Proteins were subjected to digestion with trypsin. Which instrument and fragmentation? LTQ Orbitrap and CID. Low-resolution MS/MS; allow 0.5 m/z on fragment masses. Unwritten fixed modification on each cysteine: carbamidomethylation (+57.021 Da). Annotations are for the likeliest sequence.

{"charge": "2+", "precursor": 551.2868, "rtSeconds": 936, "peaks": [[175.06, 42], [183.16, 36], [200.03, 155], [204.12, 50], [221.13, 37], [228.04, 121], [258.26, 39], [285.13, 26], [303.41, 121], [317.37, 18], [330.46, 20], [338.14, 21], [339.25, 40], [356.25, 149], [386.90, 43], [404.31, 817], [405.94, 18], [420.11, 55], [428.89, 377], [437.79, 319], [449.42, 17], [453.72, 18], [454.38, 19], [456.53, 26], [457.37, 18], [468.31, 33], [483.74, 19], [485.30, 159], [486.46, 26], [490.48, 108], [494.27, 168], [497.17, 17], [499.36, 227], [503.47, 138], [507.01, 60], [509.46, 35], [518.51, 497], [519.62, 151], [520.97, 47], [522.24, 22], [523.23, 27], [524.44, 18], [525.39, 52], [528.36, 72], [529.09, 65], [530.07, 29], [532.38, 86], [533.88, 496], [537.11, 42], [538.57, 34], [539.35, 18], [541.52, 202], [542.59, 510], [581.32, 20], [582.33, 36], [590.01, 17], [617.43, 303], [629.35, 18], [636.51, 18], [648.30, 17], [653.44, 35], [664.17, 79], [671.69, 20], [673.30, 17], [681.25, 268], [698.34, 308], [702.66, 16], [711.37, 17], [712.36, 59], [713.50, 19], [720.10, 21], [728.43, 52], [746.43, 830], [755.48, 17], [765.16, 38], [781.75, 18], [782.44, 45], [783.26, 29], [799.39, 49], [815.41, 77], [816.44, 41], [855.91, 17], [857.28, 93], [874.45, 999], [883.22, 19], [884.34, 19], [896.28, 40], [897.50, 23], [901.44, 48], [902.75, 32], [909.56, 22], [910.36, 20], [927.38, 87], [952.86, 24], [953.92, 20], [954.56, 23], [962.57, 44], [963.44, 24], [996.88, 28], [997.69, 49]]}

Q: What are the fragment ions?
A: 303.41 -> y2+ | 404.31 -> y3+ | 503.47 -> y4+ | 617.43 -> y5+ | 746.43 -> y6+ | 874.45 -> y7+ | 437.79 -> y7++ | 494.27 -> y8++ | 228.04 -> b2+ | 356.25 -> b3+ | 485.30 -> b4+ | 698.34 -> b6+ | 799.39 -> b7+ | 927.38 -> b8+ | 728.43 -> y6-H2O+ | 428.89 -> y7-H2O++ | 338.14 -> b3-H2O+ | 339.25 -> b3-NH3+ | 468.31 -> b4-NH3+ | 581.32 -> b5-H2O+ | 582.33 -> b5-NH3+ | 782.44 -> b7-NH3+ | 909.56 -> b8-H2O+ | 542.59 -> precursor-H2O++ | 486.46 -> b4+ isotope | 783.26 -> b7-NH3+ isotope

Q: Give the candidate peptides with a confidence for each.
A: NLQENVTQR
Assignment confidence: 0.99

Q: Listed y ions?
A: y2, y3, y4, y5, y6, y7 and y8.

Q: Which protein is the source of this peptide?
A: DUF3089 domain-containing protein (LNN31_16630, A0ABY6HD03, Acetobacterium wieringae), residues 316 to 324; the same sequence is also encoded elsewhere (other genes: 2).

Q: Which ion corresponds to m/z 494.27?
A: The ion observed at m/z 494.27 is y8++. It represents the last 8 residues (LQENVTQR), charge 2+.

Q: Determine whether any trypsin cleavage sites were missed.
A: None.